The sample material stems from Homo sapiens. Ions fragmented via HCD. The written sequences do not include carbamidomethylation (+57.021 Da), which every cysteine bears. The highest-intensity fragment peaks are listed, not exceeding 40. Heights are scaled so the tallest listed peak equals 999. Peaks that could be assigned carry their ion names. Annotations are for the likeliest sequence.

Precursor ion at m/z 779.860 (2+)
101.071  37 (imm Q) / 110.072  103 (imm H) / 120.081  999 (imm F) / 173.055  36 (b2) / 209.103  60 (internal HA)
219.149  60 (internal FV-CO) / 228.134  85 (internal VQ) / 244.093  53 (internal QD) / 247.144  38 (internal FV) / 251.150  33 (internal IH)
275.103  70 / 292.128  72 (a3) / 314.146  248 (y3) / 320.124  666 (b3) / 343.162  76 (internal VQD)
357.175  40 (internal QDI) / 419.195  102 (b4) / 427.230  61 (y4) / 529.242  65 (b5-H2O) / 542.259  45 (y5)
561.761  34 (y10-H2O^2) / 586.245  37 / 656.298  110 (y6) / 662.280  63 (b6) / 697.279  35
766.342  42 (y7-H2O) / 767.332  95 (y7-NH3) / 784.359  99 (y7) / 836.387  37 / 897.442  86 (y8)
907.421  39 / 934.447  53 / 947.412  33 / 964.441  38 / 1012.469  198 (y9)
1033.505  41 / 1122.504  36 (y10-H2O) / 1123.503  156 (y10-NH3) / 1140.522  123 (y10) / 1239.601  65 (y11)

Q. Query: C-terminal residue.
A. Serine (S)

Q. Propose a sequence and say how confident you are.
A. {"DGFVQDIQNDIHAS": 0.99}

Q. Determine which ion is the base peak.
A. m/z 120.081 represents imm F, namely the immonium ion of phenylalanine.

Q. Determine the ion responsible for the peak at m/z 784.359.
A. The signal at m/z 784.359 is annotated y7: the last 7 residues (QNDIHAS), charge 1+.

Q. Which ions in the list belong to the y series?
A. y3, y4, y5, y6, y7, y8, y9, y10 and y11.

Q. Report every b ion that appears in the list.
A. b2, b3, b4 and b6.